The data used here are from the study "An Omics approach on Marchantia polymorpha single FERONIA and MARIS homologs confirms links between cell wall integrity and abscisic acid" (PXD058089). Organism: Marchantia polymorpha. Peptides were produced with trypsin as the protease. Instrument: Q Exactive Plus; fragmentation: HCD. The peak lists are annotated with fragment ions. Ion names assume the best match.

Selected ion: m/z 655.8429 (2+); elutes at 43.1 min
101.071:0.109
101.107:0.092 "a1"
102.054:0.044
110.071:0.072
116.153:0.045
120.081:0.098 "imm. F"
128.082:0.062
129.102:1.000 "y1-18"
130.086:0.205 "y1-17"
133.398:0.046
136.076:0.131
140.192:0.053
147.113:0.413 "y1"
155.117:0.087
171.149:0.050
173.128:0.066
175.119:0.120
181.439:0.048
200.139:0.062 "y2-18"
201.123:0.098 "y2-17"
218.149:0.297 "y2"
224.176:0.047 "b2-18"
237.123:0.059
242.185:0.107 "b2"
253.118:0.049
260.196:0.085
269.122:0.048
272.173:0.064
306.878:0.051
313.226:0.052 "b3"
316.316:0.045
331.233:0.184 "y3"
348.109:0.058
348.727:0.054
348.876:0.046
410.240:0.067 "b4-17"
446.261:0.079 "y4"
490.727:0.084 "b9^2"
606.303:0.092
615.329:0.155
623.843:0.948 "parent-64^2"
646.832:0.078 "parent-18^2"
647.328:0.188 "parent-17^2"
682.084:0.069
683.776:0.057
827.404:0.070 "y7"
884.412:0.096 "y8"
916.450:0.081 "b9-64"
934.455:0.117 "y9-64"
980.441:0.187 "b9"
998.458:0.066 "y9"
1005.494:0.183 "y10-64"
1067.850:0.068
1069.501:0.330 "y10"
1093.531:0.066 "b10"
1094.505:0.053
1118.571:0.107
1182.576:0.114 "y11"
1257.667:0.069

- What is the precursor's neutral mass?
  Mass (neutral) 1309.671 Da, computed as (m/z − 1.00728) × 2.

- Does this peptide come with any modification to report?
  Yes, record oxidation on M7.

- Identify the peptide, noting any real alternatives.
  1. KLANGSM[Oxidation]FDIAK 0.99

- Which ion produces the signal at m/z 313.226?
  m/z 313.226 is labelled b3, which refers to the first 3 residues (KLA), charge 1+.

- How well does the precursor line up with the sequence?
  The error is +0.9 ppm relative to the theoretical m/z of 655.8423.

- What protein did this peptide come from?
  enoyl-[acyl-carrier-protein] reductase (NADH) (AXG93_1630s1050, A0A176VQK6), residues 170 to 181; the same sequence is also encoded elsewhere (other genes: 1).